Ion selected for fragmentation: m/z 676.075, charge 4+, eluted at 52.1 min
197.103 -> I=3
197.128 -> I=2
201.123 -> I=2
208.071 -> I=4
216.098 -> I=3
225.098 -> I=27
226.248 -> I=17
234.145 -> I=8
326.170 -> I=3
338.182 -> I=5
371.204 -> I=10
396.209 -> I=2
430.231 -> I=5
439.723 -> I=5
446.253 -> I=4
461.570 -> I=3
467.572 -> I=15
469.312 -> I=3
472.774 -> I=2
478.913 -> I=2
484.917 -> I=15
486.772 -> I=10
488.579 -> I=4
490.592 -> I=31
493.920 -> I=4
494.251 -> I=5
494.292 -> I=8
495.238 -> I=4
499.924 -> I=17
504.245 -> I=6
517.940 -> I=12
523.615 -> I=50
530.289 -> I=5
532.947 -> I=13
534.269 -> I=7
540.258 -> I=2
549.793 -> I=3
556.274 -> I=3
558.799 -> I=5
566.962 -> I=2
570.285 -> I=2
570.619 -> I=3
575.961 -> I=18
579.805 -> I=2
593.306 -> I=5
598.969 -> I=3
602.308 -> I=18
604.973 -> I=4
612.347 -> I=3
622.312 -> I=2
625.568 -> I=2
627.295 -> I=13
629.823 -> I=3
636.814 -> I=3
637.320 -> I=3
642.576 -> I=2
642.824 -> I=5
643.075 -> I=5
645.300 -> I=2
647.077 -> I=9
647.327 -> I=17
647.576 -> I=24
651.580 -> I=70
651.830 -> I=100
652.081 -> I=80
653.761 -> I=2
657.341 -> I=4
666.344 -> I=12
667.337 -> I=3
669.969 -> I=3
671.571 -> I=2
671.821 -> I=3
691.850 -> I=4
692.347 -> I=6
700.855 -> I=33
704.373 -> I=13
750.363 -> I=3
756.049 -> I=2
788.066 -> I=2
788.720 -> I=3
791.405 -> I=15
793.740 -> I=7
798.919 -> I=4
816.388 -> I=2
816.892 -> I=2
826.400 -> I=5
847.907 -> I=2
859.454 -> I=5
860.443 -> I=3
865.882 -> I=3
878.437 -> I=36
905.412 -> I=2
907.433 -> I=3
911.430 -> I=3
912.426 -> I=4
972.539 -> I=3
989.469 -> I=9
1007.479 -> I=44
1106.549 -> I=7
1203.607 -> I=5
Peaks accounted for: 234.145 is y2, 371.204 is y3, 534.269 is y4, 704.373 is y6, 791.405 is y7, 396.209 is y7++, 878.437 is y8, 439.723 is y8++, 1007.479 is y9, 504.245 is y9++, 1106.549 is y10, 1203.607 is y11, 602.308 is y11++, 826.400 is y23+++, 225.098 is b2, 338.182 is b3, 859.454 is b8, 430.231 is b8++, 972.539 is b9, 486.772 is b9++, 530.289 is b10++, 558.799 is b11++, 847.907 is b16++, 912.426 is b17++, 989.469 is y9-H2O, 495.238 is y9-H2O++, 636.814 is y12-H2O++, 816.388 is y16-H3PO4++, 549.793 is b11-H2O++, 593.306 is b12-H3PO4++, 657.341 is b13-H3PO4++, 700.855 is b14-H3PO4++, 798.919 is b16-H3PO4++, 197.103 is a2, 651.580 is p-H3PO4++++, 671.571 is p-H2O++++, 671.821 is p-NH3++++, 197.128 is int. PV, 201.123 is int. IS, 216.098 is int. QS, 326.170 is int. PVE, 637.320 is y12-H2O++ 13C, 651.830 is p-H3PO4++++ 13C, 652.081 is p-H3PO4++++ 13C2, 816.892 is y16-H3PO4++ 13C
Rank 1: SHLRPPGNISGS(+79.97)QSPVESSGLYHSK (prob. 65%); else SHLRPPGNISGSQS(+79.97)PVESSGLYHSK (prob. 30%)
These differ only in where the modification sits.

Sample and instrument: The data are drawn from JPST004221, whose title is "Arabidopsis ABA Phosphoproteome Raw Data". The sample was sourced from Arabidopsis thaliana. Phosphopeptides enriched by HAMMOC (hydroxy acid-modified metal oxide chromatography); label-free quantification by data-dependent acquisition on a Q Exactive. Sample details: strain: Col-0; genotype: wild type; material: shoot; treatment: abscisic acid (ABA); dose: 50 µM; time: 90 min; extract: phosphopeptide enrichment (HAMMOC). Digestion was done with trypsin. Mass spectrometer: Q Exactive. Fragmentation method: HCD.